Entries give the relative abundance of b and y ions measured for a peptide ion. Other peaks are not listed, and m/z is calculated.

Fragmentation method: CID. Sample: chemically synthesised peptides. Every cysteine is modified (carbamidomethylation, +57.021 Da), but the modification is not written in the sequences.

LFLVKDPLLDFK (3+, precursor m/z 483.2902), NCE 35
147.113 Th / 1 [y1]
205.108 Th / 1 [y3²⁺]
261.160 Th / 12 [b2]
294.181 Th / 6 [y2]
301.207 Th / 1 [b5²⁺]
318.192 Th / 1 [y5²⁺]
358.721 Th / 1 [b6²⁺]
366.718 Th / 2 [y6²⁺]
374.244 Th / 2 [b3]
407.247 Th / 1 [b7²⁺]
409.208 Th / 1 [y3]
424.232 Th / 1 [y7²⁺]
463.789 Th / 2 [b8²⁺]
473.312 Th / 1 [b4]
488.279 Th / 1 [y8²⁺]
520.331 Th / 1 [b9²⁺]
522.292 Th / 6 [y4]
537.813 Th / 7 [y9²⁺]
577.845 Th / 5 [b10²⁺]
594.355 Th / 100 [y10²⁺]
601.407 Th / 1 [b5]
635.376 Th / 1 [y5]
651.379 Th / 1 [b11²⁺]
667.890 Th / 11 [y11²⁺]
716.434 Th / 1 [b6]
732.429 Th / 2 [y6]
813.487 Th / 1 [b7]
847.456 Th / 1 [y7]
926.571 Th / 1 [b8]
975.551 Th / 1 [y8]
1039.655 Th / 1 [b9]
1074.619 Th / 1 [y9]
1154.682 Th / 1 [b10]

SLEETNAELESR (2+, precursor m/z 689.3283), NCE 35
201.123 Th / 8 [b2]
262.151 Th / 50 [y2]
330.166 Th / 18 [b3]
352.682 Th / 1 [y6²⁺]
391.194 Th / 73 [y3]
459.209 Th / 23 [b4]
460.228 Th / 8 [y8²⁺]
504.278 Th / 91 [y4]
560.256 Th / 23 [b5]
589.270 Th / 78 [y10²⁺]
633.320 Th / 100 [y5]
645.812 Th / 6 [y11²⁺]
674.299 Th / 18 [b6]
704.357 Th / 72 [y6]
745.336 Th / 30 [b7]
818.400 Th / 83 [y7]
874.379 Th / 28 [b8]
919.448 Th / 91 [y8]
987.463 Th / 30 [b9]
1048.491 Th / 72 [y9]
1116.505 Th / 31 [b10]
1177.533 Th / 47 [y10]
1203.538 Th / 7 [b11]

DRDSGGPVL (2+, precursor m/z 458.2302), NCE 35
132.102 Th / 3 [y1]
231.170 Th / 1 [y2]
272.135 Th / 1 [b2]
294.622 Th / 1 [b6²⁺]
328.223 Th / 5 [y3]
343.149 Th / 17 [b7²⁺]
385.245 Th / 2 [y4]
387.162 Th / 1 [b3]
392.683 Th / 100 [b8²⁺]
400.717 Th / 1 [y8²⁺]
442.266 Th / 1 [y5]
474.194 Th / 2 [b4]
529.298 Th / 1 [y6]
531.216 Th / 2 [b5]
588.237 Th / 7 [b6]
644.325 Th / 1 [y7]
685.290 Th / 1 [b7]
784.358 Th / 51 [b8]
800.426 Th / 1 [y8]

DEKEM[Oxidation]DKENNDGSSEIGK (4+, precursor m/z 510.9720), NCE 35
147.113 Th / 1 [y1]
159.113 Th / 1 [y3²⁺]
187.090 Th / 1 [b3²⁺]
204.134 Th / 2 [y2]
223.634 Th / 1 [y4²⁺]
245.077 Th / 1 [b2]
267.150 Th / 2 [y5²⁺]
298.129 Th / 1 [b7³⁺]
310.666 Th / 1 [y6²⁺]
317.218 Th / 3 [y3]
325.129 Th / 1 [b5²⁺]
339.177 Th / 1 [y7²⁺]
341.143 Th / 1 [b8³⁺]
373.172 Th / 1 [b3]
379.157 Th / 1 [b9³⁺]
396.690 Th / 1 [y8²⁺]
417.172 Th / 3 [b10³⁺]
426.537 Th / 1 [y12³⁺]
446.261 Th / 3 [y4]
453.712 Th / 1 [y9²⁺]
455.514 Th / 22 [b11³⁺]
474.521 Th / 5 [b12³⁺]
502.214 Th / 100 [b4]
503.532 Th / 4 [b13³⁺]
511.211 Th / 1 [b8²⁺]
532.542 Th / 1 [b14³⁺]
533.293 Th / 10 [y5]
568.232 Th / 1 [b9²⁺]
575.557 Th / 1 [b15³⁺]
613.251 Th / 1 [b16³⁺]
620.325 Th / 4 [y6]
625.254 Th / 3 [b10²⁺]
632.258 Th / 1 [b17³⁺]
642.618 Th / 1 [y17³⁺]
649.250 Th / 1 [b5]
677.346 Th / 7 [y7]
682.767 Th / 5 [b11²⁺]
711.278 Th / 3 [b12²⁺]
754.794 Th / 1 [b13²⁺]
764.277 Th / 1 [b6]
770.333 Th / 1 [y14²⁺]
792.373 Th / 1 [y8]
798.310 Th / 1 [b14²⁺]
862.831 Th / 1 [b15²⁺]
892.372 Th / 1 [b7]
906.416 Th / 1 [y9]
919.373 Th / 1 [b16²⁺]

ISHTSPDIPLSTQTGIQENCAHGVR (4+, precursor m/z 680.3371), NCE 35
201.123 Th / 1 [b2]
220.119 Th / 1 [b4²⁺]
270.156 Th / 1 [y5²⁺]
271.798 Th / 1 [y7³⁺]
274.187 Th / 1 [y2]
312.161 Th / 1 [b6²⁺]
331.209 Th / 1 [y3]
338.182 Th / 1 [b3]
350.171 Th / 1 [y6²⁺]
369.674 Th / 2 [b7²⁺]
395.193 Th / 1 [y10³⁺]
407.193 Th / 1 [y7²⁺]
414.200 Th / 1 [y11³⁺]
426.217 Th / 9 [b8²⁺]
439.230 Th / 1 [b4]
447.882 Th / 1 [y12³⁺]
468.268 Th / 1 [y4]
471.714 Th / 1 [y8²⁺]
474.743 Th / 9 [b9²⁺]
490.569 Th / 1 [y13³⁺]
524.251 Th / 1 [y14³⁺]
526.262 Th / 1 [b5]
531.285 Th / 8 [b10²⁺]
535.743 Th / 1 [y9²⁺]
539.305 Th / 1 [y5]
553.262 Th / 2 [y15³⁺]
574.801 Th / 6 [b11²⁺]
592.285 Th / 1 [y10²⁺]
620.796 Th / 10 [y11²⁺]
623.307 Th / 100 [y17³⁺]
623.315 Th / 100 [b6]
625.325 Th / 3 [b12²⁺]
661.002 Th / 3 [y18³⁺]
671.320 Th / 67 [y12²⁺]
689.354 Th / 1 [b13²⁺]
699.336 Th / 1 [y6]
699.344 Th / 1 [y19³⁺]
731.695 Th / 1 [y20³⁺]
735.349 Th / 8 [y13²⁺]
738.342 Th / 6 [b7]
739.878 Th / 5 [b14²⁺]
760.706 Th / 1 [y21³⁺]
768.389 Th / 1 [b15²⁺]
785.873 Th / 6 [y14²⁺]
796.713 Th / 1 [b22³⁺]
813.378 Th / 1 [y7]
815.720 Th / 1 [b23³⁺]
824.931 Th / 1 [b16²⁺]
829.389 Th / 22 [y15²⁺]
851.426 Th / 33 [b8]
869.086 Th / 1 [y24³⁺]
885.931 Th / 10 [y16²⁺]
888.960 Th / 1 [b17²⁺]
934.458 Th / 28 [y17²⁺]
942.421 Th / 1 [y8]
948.479 Th / 1 [b9]
1010.503 Th / 1 [b19²⁺]
1048.513 Th / 1 [y19²⁺]
1061.563 Th / 2 [b10]
1070.480 Th / 1 [y9]
1090.518 Th / 1 [b20²⁺]
1140.556 Th / 1 [y21²⁺]
1148.595 Th / 1 [b11]
1194.566 Th / 1 [b22²⁺]
1249.642 Th / 1 [b12]
1377.701 Th / 1 [b13]

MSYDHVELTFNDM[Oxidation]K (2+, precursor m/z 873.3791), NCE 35
294.148 Th / 26 [y2]
382.143 Th / 1 [b3]
409.175 Th / 7 [y3]
488.216 Th / 2 [b8²⁺]
497.170 Th / 11 [b4]
507.234 Th / 2 [y8²⁺]
523.218 Th / 15 [y4]
538.740 Th / 1 [b9²⁺]
612.274 Th / 1 [b10²⁺]
625.298 Th / 30 [y10²⁺]
634.229 Th / 39 [b5]
669.295 Th / 2 [b11²⁺]
670.286 Th / 32 [y5]
682.811 Th / 15 [y11²⁺]
726.809 Th / 7 [b12²⁺]
733.297 Th / 83 [b6]
764.343 Th / 31 [y12²⁺]
771.334 Th / 68 [y6]
800.326 Th / 3 [b13²⁺]
807.859 Th / 21 [y13²⁺]
862.340 Th / 43 [b7]
884.418 Th / 29 [y7]
975.424 Th / 64 [b8]
1013.461 Th / 100 [y8]
1076.472 Th / 34 [b9]
1112.529 Th / 49 [y9]
1223.540 Th / 16 [b10]
1249.588 Th / 26 [y10]
1337.583 Th / 14 [b11]
1364.615 Th / 8 [y11]
1452.610 Th / 86 [b12]
1527.678 Th / 2 [y12]
1599.645 Th / 6 [b13]
1614.710 Th / 1 [y13]